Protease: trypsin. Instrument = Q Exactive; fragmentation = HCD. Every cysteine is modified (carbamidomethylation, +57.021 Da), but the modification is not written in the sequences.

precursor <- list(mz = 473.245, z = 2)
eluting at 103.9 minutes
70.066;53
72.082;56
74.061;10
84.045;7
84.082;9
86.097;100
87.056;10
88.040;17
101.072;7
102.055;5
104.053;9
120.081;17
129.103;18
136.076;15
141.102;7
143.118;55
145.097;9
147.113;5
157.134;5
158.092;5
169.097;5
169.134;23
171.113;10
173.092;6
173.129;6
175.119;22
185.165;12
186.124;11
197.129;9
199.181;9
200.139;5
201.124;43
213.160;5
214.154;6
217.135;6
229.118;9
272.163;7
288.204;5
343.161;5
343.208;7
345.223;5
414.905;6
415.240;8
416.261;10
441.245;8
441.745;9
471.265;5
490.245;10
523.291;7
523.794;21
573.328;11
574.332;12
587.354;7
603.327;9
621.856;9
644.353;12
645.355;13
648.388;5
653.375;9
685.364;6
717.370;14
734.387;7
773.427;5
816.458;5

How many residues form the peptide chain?
Residue count: 8.

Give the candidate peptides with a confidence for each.
#1 DLNLM[+15.9949]APR | 0.98

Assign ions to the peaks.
{"70.066": "immonium P", "86.097": "immonium L/I", "87.056": "immonium N", "88.040": "a1", "104.053": "immonium M", "158.092": "y1-NH3", "175.119": "y1", "201.124": "a2", "229.118": "b2", "343.161": "b3", "343.208": "y3", "441.245": "prec-CH4SO++", "490.245": "y4", "603.327": "y5", "653.375": "y6-CH4SO", "717.370": "y6"}